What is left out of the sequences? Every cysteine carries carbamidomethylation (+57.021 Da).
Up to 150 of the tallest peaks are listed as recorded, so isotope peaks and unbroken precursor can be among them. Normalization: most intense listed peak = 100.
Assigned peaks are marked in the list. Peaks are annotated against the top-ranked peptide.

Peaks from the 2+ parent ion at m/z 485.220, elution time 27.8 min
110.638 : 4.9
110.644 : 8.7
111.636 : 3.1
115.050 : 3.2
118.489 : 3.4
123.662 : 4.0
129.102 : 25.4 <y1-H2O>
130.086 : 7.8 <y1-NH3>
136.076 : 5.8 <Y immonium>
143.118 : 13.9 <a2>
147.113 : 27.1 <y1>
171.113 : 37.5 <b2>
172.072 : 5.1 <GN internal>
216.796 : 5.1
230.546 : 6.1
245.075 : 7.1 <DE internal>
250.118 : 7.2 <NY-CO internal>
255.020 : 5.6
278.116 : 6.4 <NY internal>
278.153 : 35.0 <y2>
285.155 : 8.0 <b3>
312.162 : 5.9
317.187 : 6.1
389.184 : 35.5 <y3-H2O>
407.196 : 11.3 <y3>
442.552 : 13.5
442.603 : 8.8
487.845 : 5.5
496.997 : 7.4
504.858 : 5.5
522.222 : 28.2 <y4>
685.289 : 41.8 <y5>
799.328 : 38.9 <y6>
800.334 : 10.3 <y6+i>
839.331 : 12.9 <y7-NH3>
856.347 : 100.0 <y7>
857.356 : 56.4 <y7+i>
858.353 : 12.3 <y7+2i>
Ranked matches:
* LGNYDEMK, 99%
Molecular formula: C41H64N10O15S
Calculated mass: 968.4273 Da
Backbone bonds with an ion: 7 of 7
Neutral mass: 968.425 Da

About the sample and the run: organism=Homo sapiens. Fragmentation was carried out by HCD.